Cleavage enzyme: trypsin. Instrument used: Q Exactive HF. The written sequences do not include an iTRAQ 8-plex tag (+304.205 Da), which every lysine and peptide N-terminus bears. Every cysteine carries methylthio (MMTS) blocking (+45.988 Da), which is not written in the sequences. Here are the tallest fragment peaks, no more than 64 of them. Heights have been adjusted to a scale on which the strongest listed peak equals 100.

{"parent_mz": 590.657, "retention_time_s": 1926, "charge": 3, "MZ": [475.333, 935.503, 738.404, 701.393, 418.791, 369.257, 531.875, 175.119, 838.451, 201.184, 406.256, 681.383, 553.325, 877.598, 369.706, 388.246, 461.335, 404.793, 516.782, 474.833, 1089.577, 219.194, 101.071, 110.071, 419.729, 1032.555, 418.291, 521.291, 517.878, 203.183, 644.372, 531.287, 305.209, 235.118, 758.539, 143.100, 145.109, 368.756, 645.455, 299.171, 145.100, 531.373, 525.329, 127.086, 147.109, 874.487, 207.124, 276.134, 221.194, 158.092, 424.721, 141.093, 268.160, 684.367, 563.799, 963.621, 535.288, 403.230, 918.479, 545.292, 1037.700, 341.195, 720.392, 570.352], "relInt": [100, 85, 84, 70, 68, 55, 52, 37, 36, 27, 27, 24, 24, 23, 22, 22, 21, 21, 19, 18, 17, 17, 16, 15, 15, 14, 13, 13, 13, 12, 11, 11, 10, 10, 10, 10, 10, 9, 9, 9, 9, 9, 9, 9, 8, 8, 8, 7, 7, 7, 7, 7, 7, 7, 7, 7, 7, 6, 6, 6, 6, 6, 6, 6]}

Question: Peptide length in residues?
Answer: The peptide is 13 residues long.

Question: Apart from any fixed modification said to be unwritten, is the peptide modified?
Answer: Modifications to report: none.

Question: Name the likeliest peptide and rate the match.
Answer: TFQGPPHGIQVER (almost certain)

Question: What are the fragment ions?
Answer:
101.071  immonium Q
110.071  immonium H
158.092  y1-NH3
175.119  y1
207.124  internal PH-CO
235.118  internal PH
276.134  internal FQ
299.171  internal GIQ
403.230  y3
406.256  b1
419.729  y7^2
516.782  y9^2
525.329  a2
531.287  y4
535.288  b7^2
545.292  y10^2
553.325  b2
563.799  b8^2
644.372  y5
681.383  b3
684.367  b10^2
701.393  y6
720.392  b4-H2O
738.404  b4
838.451  y7
918.479  y8-NH3
935.503  y8
1032.555  y9
1089.577  y10

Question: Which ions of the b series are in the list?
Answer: b1, b2, b3, b4, b7, b8 and b10.

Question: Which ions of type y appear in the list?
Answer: y1, y3, y4, y5, y6, y7, y8, y9 and y10.